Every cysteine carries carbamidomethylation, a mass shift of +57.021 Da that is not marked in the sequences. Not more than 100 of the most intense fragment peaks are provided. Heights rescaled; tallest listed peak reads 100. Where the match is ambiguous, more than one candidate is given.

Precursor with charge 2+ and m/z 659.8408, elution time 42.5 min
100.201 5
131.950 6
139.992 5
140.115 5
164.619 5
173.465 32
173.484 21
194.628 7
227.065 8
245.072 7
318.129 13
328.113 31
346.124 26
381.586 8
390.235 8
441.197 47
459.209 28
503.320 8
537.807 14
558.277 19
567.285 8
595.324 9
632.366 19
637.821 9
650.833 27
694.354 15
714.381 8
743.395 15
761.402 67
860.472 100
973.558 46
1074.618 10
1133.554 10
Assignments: 390.235 -> y3+ +KDK; 503.320 -> y4+ +L; 632.366 -> y5+ +E; 761.402 -> y6+ +E; 860.472 -> y7+ +V; 973.558 -> y8+ +L; 537.807 -> y9++ +T; 595.324 -> y10++ +D; 346.124 -> b3+ +(ac)-SDT; 459.209 -> b4+ +L; 558.277 -> b5+ +V; 743.395 -> y6-H2O+; 227.065 -> b2-H2O+; 328.113 -> b3-H2O+; 441.197 -> b4-H2O+; 318.129 -> a3+; 650.833 -> parent-H2O++
Leading candidate: (ac)-SDTLVEELKDK
Posterior probability: 0.99
PTMs: acetylation on the N-terminus
Theoretical neutral mass: 1317.6664 Da
Precursor error: +0.5 ppm
Source protein: Eukaryotic translation initiation factor 3 subunit B (tif302, B6K7M8)
Organism: Schizosaccharomyces japonicus
Residues whose order the peaks leave open: K9-K11

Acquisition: The origin of the sample is Schizosaccharomyces japonicus. Conditions of this sample: material: vegetative cells; genotype: Pab2-TurboID fusion; treatment: bait: Pab2-TurboID proximity labeling; extract: streptavidin enrichment of biotinylated proteins. Enzymatic digestion was performed using trypsin. The instrument was Orbitrap Fusion, and the fragmentation method was HCD.